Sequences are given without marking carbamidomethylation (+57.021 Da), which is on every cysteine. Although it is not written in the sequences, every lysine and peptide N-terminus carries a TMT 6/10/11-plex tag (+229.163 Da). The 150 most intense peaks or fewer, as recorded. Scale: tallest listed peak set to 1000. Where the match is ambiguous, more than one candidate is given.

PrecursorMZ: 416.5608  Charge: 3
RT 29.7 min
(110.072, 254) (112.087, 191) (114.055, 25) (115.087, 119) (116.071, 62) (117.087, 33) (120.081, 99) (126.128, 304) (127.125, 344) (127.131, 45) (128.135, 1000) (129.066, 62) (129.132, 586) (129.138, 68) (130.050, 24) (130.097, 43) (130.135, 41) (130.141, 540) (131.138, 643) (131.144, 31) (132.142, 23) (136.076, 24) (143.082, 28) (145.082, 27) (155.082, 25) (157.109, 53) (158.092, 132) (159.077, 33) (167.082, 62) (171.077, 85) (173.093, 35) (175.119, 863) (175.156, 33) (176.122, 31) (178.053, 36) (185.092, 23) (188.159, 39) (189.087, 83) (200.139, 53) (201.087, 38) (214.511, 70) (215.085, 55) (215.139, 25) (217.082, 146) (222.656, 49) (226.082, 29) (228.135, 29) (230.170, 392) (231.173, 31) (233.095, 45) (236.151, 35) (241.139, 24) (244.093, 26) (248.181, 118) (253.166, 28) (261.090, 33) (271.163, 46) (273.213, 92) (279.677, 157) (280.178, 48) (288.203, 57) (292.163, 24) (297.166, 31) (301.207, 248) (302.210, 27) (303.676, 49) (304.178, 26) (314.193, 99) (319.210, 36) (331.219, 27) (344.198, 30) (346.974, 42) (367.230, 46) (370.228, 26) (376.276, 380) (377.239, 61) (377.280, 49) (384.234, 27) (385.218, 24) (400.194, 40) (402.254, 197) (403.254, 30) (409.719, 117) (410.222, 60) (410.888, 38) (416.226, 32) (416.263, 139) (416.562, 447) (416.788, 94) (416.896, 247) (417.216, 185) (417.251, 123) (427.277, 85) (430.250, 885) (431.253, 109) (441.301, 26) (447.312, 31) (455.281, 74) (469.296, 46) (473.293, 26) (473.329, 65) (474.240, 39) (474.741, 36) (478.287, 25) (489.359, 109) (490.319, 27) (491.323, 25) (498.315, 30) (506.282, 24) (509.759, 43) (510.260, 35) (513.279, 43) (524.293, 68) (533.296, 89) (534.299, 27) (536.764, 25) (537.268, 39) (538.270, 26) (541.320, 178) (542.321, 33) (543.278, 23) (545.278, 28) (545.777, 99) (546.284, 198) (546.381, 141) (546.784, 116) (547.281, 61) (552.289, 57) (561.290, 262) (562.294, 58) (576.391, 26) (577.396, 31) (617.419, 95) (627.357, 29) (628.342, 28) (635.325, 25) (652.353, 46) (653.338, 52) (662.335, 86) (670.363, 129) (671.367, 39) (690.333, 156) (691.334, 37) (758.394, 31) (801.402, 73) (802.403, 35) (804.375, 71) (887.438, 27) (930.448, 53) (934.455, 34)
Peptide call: AEMENLRR [very high]
Mods: only the fixed ones
Calculated monoisotopic mass: 1246.6655 Da
Bonds covered: 7 of 7
Measured neutral mass: 1246.661 Da
Order taken from the database: none
Annotated peaks: immonium R-NH3 112.09, reporter 126.13, reporter 127.13, reporter 127.13, reporter 128.14, reporter 129.13, reporter 129.14, reporter 130.14, reporter 130.14, reporter 131.14, reporter 131.14, reporter isotope 132.14, y1-H2O 157.11, y1-NH3 158.09, y1 175.12, y1 isotope 176.12, int NL-CO 200.14, y3^2 222.66, int EN-H2O 226.08, int NL 228.14, intact tag 230.17, intact tag isotope 231.17, int EM-CO 233.10, int EN 244.09, int EM 261.09, y4-NH3^2 271.16, a1 273.21, y4^2 279.68, y4^2 isotope 280.18, b1 301.21, b1 isotope 302.21, y2-NH3 314.19, y2 331.22, y5^2 344.20, int NLR 384.23, a2 402.25, a2 isotope 403.25, y6^2 409.72, y6^2 isotope 410.22, precursor-NH3^3 410.89, precursor^3 416.56, precursor^3 isotope 416.90, y3-NH3 427.28, b2 430.25, b2 isotope 431.25, y7^2 474.24, y7^2 isotope 474.74, int ENLR 513.28, a3 533.30, a3 isotope 534.30, y4-NH3 541.32, y4-NH3 isotope 542.32, b3-H2O 543.28, b3 561.29, b3 isotope 562.29, a4 662.34, y5-NH3 670.36, y5-NH3 isotope 671.37, b4 690.33, b4 isotope 691.33, y6-NH3 801.40, y6-NH3 isotope 802.40, b5 804.38, y7-NH3 930.45

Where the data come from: The proteins were cleaved with trypsin.